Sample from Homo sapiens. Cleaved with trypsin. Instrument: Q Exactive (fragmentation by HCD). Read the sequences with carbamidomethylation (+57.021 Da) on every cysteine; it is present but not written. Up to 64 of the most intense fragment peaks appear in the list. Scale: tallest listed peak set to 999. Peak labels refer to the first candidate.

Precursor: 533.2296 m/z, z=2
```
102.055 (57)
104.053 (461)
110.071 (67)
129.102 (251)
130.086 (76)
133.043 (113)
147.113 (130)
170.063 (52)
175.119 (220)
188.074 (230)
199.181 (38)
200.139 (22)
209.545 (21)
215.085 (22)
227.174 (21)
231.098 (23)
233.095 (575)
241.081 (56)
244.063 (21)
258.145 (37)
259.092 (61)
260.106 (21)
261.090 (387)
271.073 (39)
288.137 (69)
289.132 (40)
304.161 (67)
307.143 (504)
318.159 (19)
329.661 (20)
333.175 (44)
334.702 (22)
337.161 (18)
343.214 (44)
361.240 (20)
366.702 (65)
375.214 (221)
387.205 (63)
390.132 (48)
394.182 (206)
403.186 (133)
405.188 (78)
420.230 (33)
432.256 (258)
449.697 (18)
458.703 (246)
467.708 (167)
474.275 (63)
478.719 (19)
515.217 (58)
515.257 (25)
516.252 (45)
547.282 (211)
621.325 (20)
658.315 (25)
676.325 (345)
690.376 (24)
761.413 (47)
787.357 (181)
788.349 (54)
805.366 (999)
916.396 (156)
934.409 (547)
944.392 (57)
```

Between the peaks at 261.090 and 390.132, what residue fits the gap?
The gap is 129.042, which matches glutamate (E), residue mass 129.043.

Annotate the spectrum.
175.119	y1+
304.161	y2+
432.256	y3+
547.282	y4+
676.325	y5+
805.366	y6+
403.186	y6++
934.409	y7+
467.708	y7++
261.090	b2+
390.132	b3+
658.315	y5-H2O+
329.661	y5-H2O++
787.357	y6-H2O+
394.182	y6-H2O++
916.396	y7-H2O+
458.703	y7-H2O++
233.095	a2+
231.098	EE-CO internal
241.081	EE-H2O internal
258.145	KE internal
259.092	EE internal
102.055	imm(E)
104.053	imm(M)

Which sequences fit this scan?
MEEEDKER
Estimated confidence: 99%

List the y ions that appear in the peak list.
y1, y2, y3, y4, y5, y6 and y7.

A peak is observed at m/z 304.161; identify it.
Identity of m/z 304.161: y2+ - the last 2 residues (ER), charge 1+.